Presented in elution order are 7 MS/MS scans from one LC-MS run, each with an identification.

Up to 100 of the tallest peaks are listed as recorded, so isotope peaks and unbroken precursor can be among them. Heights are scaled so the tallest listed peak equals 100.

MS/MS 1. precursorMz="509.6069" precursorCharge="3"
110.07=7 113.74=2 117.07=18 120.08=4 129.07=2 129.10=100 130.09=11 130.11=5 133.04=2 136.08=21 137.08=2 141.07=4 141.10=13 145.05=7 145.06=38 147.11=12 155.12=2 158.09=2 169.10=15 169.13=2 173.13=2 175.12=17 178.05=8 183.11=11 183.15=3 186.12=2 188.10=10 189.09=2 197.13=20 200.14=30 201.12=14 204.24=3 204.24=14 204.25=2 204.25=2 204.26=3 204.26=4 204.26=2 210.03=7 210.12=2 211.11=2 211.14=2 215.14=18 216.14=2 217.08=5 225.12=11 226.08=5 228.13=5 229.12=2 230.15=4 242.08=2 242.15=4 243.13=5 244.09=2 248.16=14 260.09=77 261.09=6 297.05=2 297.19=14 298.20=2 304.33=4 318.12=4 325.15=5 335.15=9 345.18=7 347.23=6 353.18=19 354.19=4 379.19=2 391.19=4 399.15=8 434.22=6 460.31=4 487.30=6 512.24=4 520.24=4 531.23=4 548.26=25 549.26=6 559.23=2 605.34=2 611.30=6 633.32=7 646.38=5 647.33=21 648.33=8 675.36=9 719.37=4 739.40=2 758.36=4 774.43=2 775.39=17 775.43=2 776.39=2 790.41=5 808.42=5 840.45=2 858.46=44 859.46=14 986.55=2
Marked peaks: a2 (117.07), y1-H2O (129.10), y1-NH3 (130.09), y1-H2O isotope (130.11), b2 (145.06), y1 (147.11), y2-H2O (230.15), b3-H2O (242.08), y2 (248.16), b3 (260.09), b3 isotope (261.09), internal PAK (297.19), internal PAK isotope (298.20), y3 (347.23), internal PDGE (399.15), y4 (460.31), internal PDGEI (512.24), internal PDGEIV (611.30), y6 (646.38), y8-H2O (840.45), y8 (858.46), y8 isotope (859.46), y9 (986.55)
Top hit: SGDLPAKPDGEIVTK 99%
Modified residues: none; Explained intensity: 44%; Neutral mass: 1525.799 Da

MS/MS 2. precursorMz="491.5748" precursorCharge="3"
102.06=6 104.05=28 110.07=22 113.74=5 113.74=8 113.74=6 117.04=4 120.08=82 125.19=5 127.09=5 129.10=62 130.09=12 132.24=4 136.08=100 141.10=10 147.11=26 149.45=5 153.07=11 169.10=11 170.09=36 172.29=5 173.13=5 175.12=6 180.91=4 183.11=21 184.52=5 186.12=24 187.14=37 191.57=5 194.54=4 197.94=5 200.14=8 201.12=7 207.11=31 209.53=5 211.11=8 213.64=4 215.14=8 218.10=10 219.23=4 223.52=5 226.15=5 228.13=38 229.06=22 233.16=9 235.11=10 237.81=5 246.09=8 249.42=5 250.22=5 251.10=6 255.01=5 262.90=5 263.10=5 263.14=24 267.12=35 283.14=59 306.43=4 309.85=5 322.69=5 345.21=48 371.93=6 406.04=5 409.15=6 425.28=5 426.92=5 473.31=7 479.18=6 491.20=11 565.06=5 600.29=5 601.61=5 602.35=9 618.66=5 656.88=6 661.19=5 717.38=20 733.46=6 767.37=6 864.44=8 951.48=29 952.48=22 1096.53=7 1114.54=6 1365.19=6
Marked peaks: imm E (102.06), imm M (104.05), imm F (120.08), y1-H2O (129.10), y1-NH3 (130.09), imm Y (136.08), y1 (147.11), a2 (200.14), b2-NH3 (211.11), b2 (228.13), y3 (345.21), internal NMY (409.15), y4 (473.31), internal SFDE (479.18), y5 (602.35), y6 (717.38), y7 (864.44), y8 (951.48), y8 isotope (952.48), y9-H2O (1096.53), y9 (1114.54)
Top hit: INMYSFDEKPTK 99%
Modified residues: none; Explained intensity: 46%; Neutral mass: 1471.703 Da

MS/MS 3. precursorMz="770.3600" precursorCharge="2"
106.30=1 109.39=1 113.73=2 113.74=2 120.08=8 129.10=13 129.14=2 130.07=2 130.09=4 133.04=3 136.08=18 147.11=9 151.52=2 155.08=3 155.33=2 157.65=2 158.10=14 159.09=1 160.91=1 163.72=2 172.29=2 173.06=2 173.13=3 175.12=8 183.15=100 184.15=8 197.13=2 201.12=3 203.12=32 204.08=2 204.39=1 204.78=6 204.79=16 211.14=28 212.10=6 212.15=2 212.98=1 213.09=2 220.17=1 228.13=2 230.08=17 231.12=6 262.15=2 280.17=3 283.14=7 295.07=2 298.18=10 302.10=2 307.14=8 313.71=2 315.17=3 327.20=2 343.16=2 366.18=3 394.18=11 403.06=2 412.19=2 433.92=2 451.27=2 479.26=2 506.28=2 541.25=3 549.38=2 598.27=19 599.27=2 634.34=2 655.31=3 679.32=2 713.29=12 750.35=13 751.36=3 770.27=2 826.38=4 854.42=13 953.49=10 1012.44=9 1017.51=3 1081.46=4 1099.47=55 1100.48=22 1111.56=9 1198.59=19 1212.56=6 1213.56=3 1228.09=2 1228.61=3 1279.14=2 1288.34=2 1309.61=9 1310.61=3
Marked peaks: imm F (120.08), y1-H2O (129.10), y1-NH3 (130.09), imm C(cam) (133.04), y1 (147.11), a2 (203.12), b2 (231.12), internal PIS-H2O (280.17), internal PIS (298.18), y2 (307.14), y3 (394.18), y4 (541.25), y5 (598.27), y5 isotope (599.27), y12++ (655.31), y6 (713.29), y7 (826.38), y9 (1012.44), y10-H2O (1081.46), y10 (1099.47), y10 isotope (1100.48), y11 (1212.56), y11 isotope (1213.56), y12 (1309.61), y12 isotope (1310.61)
Top hit: MVPISGEIDGFSC(cam)K 99%
Modified residues: carbamidomethylation on C13; Explained intensity: 40%; Neutral mass: 1538.705 Da

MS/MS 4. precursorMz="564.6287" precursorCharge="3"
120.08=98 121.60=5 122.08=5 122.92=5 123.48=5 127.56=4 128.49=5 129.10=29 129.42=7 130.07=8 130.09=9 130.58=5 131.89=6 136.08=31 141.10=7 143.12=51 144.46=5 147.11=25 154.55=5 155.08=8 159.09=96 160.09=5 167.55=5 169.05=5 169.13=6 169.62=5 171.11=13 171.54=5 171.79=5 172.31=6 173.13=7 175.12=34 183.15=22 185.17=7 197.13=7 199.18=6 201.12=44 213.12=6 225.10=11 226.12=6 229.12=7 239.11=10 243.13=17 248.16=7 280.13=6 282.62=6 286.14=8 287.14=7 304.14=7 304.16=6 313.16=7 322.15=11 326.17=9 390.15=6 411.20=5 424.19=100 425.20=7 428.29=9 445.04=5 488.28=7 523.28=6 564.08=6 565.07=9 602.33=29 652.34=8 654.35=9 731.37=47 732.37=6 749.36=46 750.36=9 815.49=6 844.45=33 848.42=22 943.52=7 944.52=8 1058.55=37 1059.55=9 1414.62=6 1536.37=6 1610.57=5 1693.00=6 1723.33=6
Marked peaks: y1 (175.12), b2 (239.11), y2-NH3 (287.14), y2 (304.16), internal PID (326.17), b4 (424.19), b4 isotope (425.20), y4 (488.28), y5 (602.33), y6 (731.37), y6 isotope (732.37), b7 (749.36), b7 isotope (750.36), y7 (844.45), b8 (848.42), y8 (943.52), y8 isotope (944.52), y9 (1058.55), y9 isotope (1059.55)
Top hit: HTGQPIDVIENALER 99%
Modified residues: none; Explained intensity: 36%; Neutral mass: 1690.864 Da

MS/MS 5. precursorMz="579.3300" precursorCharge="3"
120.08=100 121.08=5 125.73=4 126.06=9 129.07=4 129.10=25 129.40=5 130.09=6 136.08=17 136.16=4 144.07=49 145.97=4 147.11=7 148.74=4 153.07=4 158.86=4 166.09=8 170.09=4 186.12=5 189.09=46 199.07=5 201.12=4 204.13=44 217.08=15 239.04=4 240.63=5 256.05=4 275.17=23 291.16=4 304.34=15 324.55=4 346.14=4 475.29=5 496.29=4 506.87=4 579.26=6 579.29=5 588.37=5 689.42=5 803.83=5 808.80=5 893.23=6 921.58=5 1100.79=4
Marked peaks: imm F (120.08), imm F isotope (121.08), internal AG (129.07), y1-H2O (129.10), y1-NH3 (130.09), y1 (147.11), y2-H2O (186.12), a2 (189.09), b2-H2O (199.07), internal LS (201.12), y2 (204.13), b2 (217.08), y3 (275.17), b3-H2O (346.14), y5 (475.29), y6 (588.37), y7 (689.42)
Top hit: DTFGIRPLFTLSLAGK 90%
Modified residues: none; Explained intensity: 61%; Neutral mass: 1734.968 Da

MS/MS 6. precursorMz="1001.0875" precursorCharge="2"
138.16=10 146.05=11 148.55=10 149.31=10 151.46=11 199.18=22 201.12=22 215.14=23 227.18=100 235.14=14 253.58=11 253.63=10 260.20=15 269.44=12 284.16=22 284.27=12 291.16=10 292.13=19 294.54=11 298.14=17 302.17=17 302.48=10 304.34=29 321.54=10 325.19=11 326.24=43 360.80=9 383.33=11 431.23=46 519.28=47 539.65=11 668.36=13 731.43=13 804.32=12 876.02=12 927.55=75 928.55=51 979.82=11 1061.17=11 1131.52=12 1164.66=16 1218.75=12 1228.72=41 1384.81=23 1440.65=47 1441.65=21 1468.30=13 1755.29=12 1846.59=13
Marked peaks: a2 (199.18), b2 (227.18), y2 (260.20), internal TSI-H2O (284.16), internal TSI (302.17), b3 (326.24), y5 (519.28), y7 (731.43), y9 (927.55), y9 isotope (928.55), y12 (1228.72), y14 (1384.81)
Top hit: LLVYQGVTSIPVIVGSDLK 90%
Modified residues: none; Explained intensity: 46%; Neutral mass: 2000.160 Da

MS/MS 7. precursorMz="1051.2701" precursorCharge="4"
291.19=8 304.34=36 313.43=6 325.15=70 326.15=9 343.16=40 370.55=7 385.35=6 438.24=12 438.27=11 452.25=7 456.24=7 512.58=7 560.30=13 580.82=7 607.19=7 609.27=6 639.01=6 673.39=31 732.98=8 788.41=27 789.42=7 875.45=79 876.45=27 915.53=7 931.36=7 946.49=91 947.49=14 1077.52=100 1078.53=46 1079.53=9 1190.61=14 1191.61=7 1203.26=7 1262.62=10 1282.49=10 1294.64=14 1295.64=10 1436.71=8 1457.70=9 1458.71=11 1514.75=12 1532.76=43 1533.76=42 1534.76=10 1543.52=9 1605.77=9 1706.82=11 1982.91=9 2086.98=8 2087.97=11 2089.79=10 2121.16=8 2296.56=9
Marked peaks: internal DLN (343.16), internal PGLVA (438.27), internal PSGTL (456.24), y5 (560.30), y6 (673.39), y7 (788.41), y7 isotope (789.42), y8 (875.45), y8 isotope (876.45), y9 (946.49), y9 isotope (947.49), y10 (1077.52), y10 isotope (1078.53), y10 2nd isotope (1079.53), y11 (1190.61), y11 isotope (1191.61), b12 (1294.64), b12 isotope (1295.64), b13 (1457.70), b13 isotope (1458.71), y15-H2O (1514.75), y15 (1532.76), y15 isotope (1533.76), y15 2nd isotope (1534.76)
Top hit: VIESGPNDHVFVYFTDHGAPGLVAFPSGTLMASDLNDAIK 90%
Modified residues: none; Explained intensity: 67%; Neutral mass: 4201.051 Da

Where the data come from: The proteins had been digested by trypsin. Data were collected on Q Exactive.